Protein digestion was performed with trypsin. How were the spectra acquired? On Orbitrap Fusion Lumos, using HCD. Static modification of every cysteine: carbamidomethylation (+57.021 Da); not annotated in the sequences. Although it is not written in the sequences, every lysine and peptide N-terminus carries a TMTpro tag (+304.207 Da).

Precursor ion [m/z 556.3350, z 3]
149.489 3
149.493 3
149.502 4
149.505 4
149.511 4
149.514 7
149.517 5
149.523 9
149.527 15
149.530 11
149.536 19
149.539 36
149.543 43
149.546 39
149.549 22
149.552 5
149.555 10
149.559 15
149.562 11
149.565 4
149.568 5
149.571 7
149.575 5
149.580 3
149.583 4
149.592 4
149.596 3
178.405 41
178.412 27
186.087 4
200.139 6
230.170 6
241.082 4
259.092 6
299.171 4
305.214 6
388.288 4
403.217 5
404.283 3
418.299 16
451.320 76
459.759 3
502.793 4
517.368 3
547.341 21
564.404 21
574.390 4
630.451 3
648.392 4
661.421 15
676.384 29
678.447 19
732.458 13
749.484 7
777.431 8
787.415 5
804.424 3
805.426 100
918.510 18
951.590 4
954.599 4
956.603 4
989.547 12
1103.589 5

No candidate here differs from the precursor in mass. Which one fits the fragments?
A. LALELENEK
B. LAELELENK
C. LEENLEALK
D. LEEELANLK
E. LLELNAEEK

Candidate D: LEEELANLK. b and y ions with a match: 2 for A, 2 for B, 6 for C, 11 for D and 2 for E.

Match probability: 99%
Fragment ions: 451.32 -> y1; 564.40 -> y2; 678.45 -> y3; 749.48 -> y4; 418.30 -> b1; 547.34 -> b2; 676.38 -> b3; 805.43 -> b4; 918.51 -> b5; 989.55 -> b6; 1103.59 -> b7; 661.42 -> y3-NH3; 732.46 -> y4-NH3; 787.42 -> b4-H2O; 648.39 -> a3; 777.43 -> a4; 186.09 -> int. AN; 241.08 -> int. EE-H2O; 259.09 -> int. EE; 299.17 -> int. LAN; 305.21 -> intact tag